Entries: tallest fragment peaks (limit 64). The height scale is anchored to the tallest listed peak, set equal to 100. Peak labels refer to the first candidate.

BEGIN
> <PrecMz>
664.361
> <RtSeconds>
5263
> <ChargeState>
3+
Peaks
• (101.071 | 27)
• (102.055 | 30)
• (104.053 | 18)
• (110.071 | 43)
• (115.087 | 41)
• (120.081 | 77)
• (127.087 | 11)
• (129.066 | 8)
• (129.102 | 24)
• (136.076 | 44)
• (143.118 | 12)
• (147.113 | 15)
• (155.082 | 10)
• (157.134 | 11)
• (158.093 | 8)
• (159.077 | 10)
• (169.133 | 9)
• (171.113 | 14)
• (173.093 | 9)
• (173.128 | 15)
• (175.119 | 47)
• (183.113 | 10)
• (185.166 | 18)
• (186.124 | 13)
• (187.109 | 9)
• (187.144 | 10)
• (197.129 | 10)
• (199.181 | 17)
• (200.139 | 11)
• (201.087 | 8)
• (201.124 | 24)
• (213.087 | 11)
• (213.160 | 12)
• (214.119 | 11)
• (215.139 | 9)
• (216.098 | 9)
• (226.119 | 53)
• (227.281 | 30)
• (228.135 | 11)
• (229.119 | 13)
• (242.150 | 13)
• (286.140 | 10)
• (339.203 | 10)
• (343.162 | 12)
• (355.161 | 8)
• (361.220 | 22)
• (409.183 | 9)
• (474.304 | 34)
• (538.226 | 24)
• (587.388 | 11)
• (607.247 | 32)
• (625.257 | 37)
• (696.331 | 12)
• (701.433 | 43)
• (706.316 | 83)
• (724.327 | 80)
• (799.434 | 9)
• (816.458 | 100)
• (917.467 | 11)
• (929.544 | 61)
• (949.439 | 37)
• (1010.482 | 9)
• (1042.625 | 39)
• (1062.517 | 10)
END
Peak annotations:
175.119  y(1) +R
361.220  y(3) +SV
474.304  y(4) +L
587.388  y(5) +L
701.433  y(6) +N
816.458  y(7) +D
929.544  y(8) +I
1042.625  y(9) +L
409.183  b(3) +(carb)-LDH
538.226  b(4) +E
625.257  b(5) +S
724.327  b(6) +V
949.439  b(8) +PQ
1062.517  b(9) +L
158.093  y(1)-NH3
799.434  y(7)-NH3
607.247  b(5)-H2O
706.316  b(6)-H2O
129.102  a(1)
696.331  a(6)
169.133  VP-CO internal
173.128  LS-CO internal
183.113  LS-H2O internal
187.109  SV internal
197.129  VP internal
200.139  NL-CO internal
201.124  LS internal
226.119  PQ internal
228.135  NL internal
229.119  ID internal
242.150  QL internal
339.203  PQL internal
343.162  IDN internal
101.071  imm(Q)
102.055  imm(E)
110.071  imm(H)
First choice: (carb)-LDHESVPQLIDNLLSVR [leaning, 80%]

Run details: Digest: trypsin. Frag. method: HCD.